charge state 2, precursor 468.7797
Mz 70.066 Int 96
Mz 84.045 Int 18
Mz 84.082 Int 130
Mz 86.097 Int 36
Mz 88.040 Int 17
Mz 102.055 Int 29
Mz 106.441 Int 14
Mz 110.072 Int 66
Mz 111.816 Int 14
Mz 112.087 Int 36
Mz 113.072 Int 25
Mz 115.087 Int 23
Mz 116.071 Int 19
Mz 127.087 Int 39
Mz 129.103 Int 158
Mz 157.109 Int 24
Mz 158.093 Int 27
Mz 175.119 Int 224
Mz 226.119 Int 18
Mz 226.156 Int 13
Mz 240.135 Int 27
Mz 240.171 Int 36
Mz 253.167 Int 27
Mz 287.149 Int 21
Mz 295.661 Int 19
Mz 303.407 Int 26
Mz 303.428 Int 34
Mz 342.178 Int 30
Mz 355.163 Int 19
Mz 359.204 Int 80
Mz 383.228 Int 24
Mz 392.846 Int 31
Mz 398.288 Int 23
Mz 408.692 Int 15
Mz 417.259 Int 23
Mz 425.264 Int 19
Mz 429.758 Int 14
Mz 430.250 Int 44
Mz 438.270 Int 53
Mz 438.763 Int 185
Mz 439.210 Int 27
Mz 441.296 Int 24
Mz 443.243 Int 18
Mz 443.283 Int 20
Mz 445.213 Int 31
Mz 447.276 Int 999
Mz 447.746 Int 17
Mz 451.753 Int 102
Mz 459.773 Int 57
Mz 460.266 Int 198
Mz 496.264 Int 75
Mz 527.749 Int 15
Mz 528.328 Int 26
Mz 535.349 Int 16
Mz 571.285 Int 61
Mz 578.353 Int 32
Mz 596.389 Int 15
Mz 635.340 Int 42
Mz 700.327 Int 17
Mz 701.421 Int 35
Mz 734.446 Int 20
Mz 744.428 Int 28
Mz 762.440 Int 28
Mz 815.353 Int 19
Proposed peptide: K(+43.01)LRHPSR
Match confidence: fair, 80%
Other contenders: (+43.01)-KLRHPSR (speculative, 5%)
Measured neutral mass: 935.545 Da
Peak assignments, taking the likeliest candidate: 70.066 = P immonium | 86.097 = L/I immonium | 110.072 = H immonium | 112.087 = R-NH3 immonium | 157.109 = y_1-H2O | 158.093 = y_1-NH3 | 175.119 = y_1 | 342.178 = y_3-NH3 | 359.204 = y_3 | 383.228 = y_6 2+ | 441.296 = b_3 | 459.773 = prec-H2O 2+ | 460.266 = prec-NH3 2+ | 496.264 = y_4 | 578.353 = b_4 | 635.340 = y_5-NH3 | 734.446 = a_6 | 744.428 = b_6-H2O | 762.440 = b_6

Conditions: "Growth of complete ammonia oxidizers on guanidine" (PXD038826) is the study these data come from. Species: Candidatus Nitrospira inopinata. The sample was digested using trypsin. Precursors were fragmented using HCD; instrument: Q Exactive HF.